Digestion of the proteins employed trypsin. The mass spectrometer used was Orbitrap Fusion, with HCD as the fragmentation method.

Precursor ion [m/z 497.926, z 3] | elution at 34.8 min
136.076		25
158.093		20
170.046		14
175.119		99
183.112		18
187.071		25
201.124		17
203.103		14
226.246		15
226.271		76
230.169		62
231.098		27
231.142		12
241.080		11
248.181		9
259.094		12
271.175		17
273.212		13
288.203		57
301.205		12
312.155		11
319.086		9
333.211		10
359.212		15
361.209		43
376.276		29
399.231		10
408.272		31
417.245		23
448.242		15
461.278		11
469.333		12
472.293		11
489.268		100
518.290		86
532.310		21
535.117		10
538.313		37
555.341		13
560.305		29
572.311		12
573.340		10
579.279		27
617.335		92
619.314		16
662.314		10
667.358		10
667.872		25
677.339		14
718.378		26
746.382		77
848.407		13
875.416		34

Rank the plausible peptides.
(+229.16)-MQAGEEVTELR (0.99)

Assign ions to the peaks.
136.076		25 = none
158.093		20 = y(1)-NH3
170.046		14 = none
175.119		99 = y(1)
183.112		18 = int. VT-H2O
187.071		25 = int. GE
201.124		17 = int. VT
203.103		14 = int. TE-CO
226.246		15 = none
226.271		76 = none
230.169		62 = intact tag
231.098		27 = int. TE
231.142		12 = none
241.080		11 = int. EE-H2O
248.181		9 = none
259.094		12 = int. EE
271.175		17 = y(2)-NH3
273.212		13 = none
288.203		57 = y(2)
301.205		12 = none
312.155		11 = none
319.086		9 = none
333.211		10 = a(1)
359.212		15 = none
361.209		43 = b(1)
376.276		29 = none
399.231		10 = y(3)-H2O
408.272		31 = none
417.245		23 = y(3)
448.242		15 = none
461.278		11 = a(2)
469.333		12 = none
472.293		11 = none
489.268		100 = b(2)
518.290		86 = y(4)
532.310		21 = a(3)
535.117		10 = none
538.313		37 = none
555.341		13 = none
560.305		29 = b(3)
572.311		12 = none
573.340		10 = none
579.279		27 = none
617.335		92 = b(4)
619.314		16 = none
662.314		10 = none
667.358		10 = none
667.872		25 = none
677.339		14 = none
718.378		26 = a(5)
746.382		77 = b(5)
848.407		13 = none
875.416		34 = b(6)

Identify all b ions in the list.
b1, b2, b3, b4, b5 and b6.

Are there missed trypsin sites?
Zero.

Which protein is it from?
RNA-binding protein 26 (RBM26, Q5T8P6), residues 825 to 835.

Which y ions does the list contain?
y1, y2, y3 and y4.